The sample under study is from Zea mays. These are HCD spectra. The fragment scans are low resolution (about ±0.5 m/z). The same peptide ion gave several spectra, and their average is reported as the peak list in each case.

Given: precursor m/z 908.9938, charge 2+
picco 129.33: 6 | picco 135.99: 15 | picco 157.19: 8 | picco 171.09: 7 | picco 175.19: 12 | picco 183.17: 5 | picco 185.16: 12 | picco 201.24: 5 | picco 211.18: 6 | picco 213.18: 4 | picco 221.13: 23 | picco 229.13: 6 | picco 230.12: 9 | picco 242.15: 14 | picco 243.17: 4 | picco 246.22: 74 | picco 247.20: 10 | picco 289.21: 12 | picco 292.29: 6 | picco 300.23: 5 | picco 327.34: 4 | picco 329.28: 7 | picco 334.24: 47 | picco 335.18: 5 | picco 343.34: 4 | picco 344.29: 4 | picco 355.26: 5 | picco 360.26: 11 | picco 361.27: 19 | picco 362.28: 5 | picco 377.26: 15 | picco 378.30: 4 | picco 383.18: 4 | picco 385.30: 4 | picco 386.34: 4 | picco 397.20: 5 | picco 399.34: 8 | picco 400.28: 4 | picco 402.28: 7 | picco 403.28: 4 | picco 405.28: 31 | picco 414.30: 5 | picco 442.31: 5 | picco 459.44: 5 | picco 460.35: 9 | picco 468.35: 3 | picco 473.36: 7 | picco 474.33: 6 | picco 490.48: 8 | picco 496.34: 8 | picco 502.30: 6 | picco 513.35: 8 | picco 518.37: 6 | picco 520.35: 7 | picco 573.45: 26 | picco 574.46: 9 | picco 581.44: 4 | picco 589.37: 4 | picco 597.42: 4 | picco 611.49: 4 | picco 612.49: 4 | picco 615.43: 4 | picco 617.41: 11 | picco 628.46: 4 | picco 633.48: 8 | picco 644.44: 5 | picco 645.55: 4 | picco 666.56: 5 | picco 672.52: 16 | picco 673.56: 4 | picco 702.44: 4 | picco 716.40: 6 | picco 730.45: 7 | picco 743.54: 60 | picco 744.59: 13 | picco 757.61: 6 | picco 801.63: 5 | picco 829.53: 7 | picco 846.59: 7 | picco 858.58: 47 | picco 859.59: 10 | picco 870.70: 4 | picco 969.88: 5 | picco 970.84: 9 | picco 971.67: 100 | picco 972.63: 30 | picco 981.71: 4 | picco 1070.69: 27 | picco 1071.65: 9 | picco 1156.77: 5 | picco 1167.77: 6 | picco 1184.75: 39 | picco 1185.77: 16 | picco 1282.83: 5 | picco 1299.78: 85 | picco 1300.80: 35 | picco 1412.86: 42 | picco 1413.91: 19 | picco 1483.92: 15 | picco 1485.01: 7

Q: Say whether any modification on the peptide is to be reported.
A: No, nothing to report.

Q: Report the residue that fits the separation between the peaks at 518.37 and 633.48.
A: A gap of 115.11 fits aspartate (D), residue mass 115.03.

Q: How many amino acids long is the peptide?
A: The peptide has 17 residues.

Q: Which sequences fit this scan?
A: YGLAIDNVLDAVLVDAR 99%

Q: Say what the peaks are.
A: 175.19 (y1), 246.22 (y2), 361.27 (y3), 460.35 (y4), 573.45 (y5), 672.52 (y6), 743.54 (y7), 858.58 (y8), 971.67 (y9), 1070.69 (y10), 1184.75 (y11), 1299.78 (y12), 1412.86 (y13), 1483.92 (y14), 221.13 (b2), 334.24 (b3), 405.28 (b4), 518.37 (b5), 633.48 (b6), 846.59 (b8), 157.19 (y1-H2O), 229.13 (y2-NH3), 343.34 (y3-H2O), 442.31 (y4-H2O), 1167.77 (y11-NH3), 1282.83 (y12-NH3), 615.43 (b6-H2O), 730.45 (b7-NH3), 829.53 (b8-NH3), 377.26 (a4), 490.48 (a5), 362.28 (y3 13C), 574.46 (y5 13C), 673.56 (y6 13C), 744.59 (y7 13C), 859.59 (y8 13C), 972.63 (y9 13C), 1071.65 (y10 13C), 1185.77 (y11 13C), 1300.80 (y12 13C), 1413.91 (y13 13C), 1485.01 (y14 13C)

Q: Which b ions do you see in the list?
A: b2, b3, b4, b5, b6 and b8.

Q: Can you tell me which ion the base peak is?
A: The ion at m/z 971.67 is y9, corresponding to the last 9 residues (LDAVLVDAR), charge 1+.